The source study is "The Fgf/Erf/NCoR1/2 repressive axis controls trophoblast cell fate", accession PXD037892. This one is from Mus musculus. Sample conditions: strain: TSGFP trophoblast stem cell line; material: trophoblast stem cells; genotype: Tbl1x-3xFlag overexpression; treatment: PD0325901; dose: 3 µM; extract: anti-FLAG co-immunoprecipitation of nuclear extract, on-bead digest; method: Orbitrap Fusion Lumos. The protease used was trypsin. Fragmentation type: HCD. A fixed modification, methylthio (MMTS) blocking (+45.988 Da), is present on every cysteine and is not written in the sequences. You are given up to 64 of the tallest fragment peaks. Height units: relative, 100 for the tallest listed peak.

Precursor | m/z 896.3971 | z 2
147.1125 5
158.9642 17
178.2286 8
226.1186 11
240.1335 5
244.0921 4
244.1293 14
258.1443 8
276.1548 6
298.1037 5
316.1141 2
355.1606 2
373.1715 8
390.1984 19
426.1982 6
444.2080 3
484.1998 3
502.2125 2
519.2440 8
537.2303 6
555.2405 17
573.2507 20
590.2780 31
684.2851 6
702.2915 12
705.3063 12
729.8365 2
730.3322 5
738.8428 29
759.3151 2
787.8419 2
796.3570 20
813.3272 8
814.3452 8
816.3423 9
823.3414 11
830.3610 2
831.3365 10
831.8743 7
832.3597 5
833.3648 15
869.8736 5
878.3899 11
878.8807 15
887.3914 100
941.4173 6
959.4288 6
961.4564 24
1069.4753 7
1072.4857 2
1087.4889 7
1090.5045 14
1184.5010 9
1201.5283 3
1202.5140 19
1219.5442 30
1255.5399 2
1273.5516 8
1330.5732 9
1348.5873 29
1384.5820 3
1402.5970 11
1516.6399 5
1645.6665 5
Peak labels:
| m/z | ion |
|---|---|
| 147.1125 | y1 |
| 276.1548 | y2 |
| 390.1984 | y3 |
| 519.2440 | y4 |
| 590.2780 | y5 |
| 705.3063 | y6 |
| 833.3648 | y7 |
| 961.4564 | y8 |
| 1090.5045 | y9 |
| 1219.5442 | y10 |
| 1348.5873 | y11 |
| 738.8428 | y12++ |
| 796.3570 | y13++ |
| 831.8743 | y14++ |
| 316.1141 | b3 |
| 444.2080 | b4 |
| 573.2507 | b5 |
| 702.2915 | b6 |
| 831.3365 | b7 |
| 959.4288 | b8 |
| 1087.4889 | b9 |
| 1202.5140 | b10 |
| 1273.5516 | b11 |
| 1402.5970 | b12 |
| 1516.6399 | b13 |
| 1645.6665 | b14 |
| 823.3414 | b14++ |
| 258.1443 | y2-H2O |
| 373.1715 | y3-NH3 |
| 502.2125 | y4-NH3 |
| 816.3423 | y7-NH3 |
| 1072.4857 | y9-H2O |
| 1201.5283 | y10-H2O |
| 1330.5732 | y11-H2O |
| 729.8365 | y12-H2O++ |
| 730.3322 | y12-NH3++ |
| 787.8419 | y13-NH3++ |
| 298.1037 | b3-H2O |
| 426.1982 | b4-H2O |
| 555.2405 | b5-H2O |
| 684.2851 | b6-H2O |
| 813.3272 | b7-H2O |
| 941.4173 | b8-H2O |
| 1069.4753 | b9-H2O |
| 1184.5010 | b10-H2O |
| 1255.5399 | b11-H2O |
| 1384.5820 | b12-H2O |
| 814.3452 | b14-H2O++ |
| 887.3914 | prec-H2O++ |
| 244.0921 | internal QD |
| 244.1293 | internal DK |
Peptide call: EADKEEEKQDAENEK
Probability: 99%
Runners-up: none
Molecular formula: C71H114N20O34 | Monoisotopic mass: 1790.7806 Da | Precursor error: -0.5 ppm | Explained intensity: 87% | Cleavages seen: 14 of 14 | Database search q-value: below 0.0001 | Source protein: Nuclear receptor corepressor 2 (Ncor2, Q9WU42) | Location: 524-538 | Protein's organism: Mus musculus | Residues whose order the peaks leave open: none